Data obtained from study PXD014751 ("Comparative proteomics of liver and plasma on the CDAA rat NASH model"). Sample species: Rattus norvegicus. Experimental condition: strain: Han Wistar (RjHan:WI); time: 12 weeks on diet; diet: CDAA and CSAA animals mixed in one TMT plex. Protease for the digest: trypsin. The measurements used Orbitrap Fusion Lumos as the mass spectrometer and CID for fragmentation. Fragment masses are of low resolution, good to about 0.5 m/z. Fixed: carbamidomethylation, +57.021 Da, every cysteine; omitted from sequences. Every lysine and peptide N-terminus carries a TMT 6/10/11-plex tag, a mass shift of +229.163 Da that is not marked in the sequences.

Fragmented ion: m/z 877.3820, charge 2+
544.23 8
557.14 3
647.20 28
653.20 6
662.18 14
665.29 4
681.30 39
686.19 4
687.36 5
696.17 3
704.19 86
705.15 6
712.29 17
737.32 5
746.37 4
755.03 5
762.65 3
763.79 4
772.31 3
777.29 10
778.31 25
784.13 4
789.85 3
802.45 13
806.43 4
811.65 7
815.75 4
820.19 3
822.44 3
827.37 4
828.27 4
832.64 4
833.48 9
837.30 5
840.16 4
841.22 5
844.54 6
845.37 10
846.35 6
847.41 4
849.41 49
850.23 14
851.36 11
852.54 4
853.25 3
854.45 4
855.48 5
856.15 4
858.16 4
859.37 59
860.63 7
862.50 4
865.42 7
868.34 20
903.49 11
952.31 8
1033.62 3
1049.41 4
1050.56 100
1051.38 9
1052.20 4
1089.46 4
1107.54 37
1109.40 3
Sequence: INETDTFGPGDDDE
Reliability: probable, 85%
Modified residues: only the fixed ones | Formula: C70[13C]4H109N16[15N]O32 | Calculated mass: 1752.7529 Da | Error: -2.0 ppm | Cleavages seen: 5 of 13 | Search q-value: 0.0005 | Residues whose order the peaks leave open: I1-T4, P9-E14
Interpreted peaks: y6 at 647.20, y7-18 at 686.19, b4 at 687.36, y7 at 704.19, y7 M+1 at 705.15, b5 at 802.45, y8 at 851.36, y8 M+1 at 852.54, p-18^2 at 868.34, b6 at 903.49, y9 at 952.31, y10-18 at 1049.41, b7 at 1050.56, b7 M+1 at 1051.38, b8-18 at 1089.46, b8 at 1107.54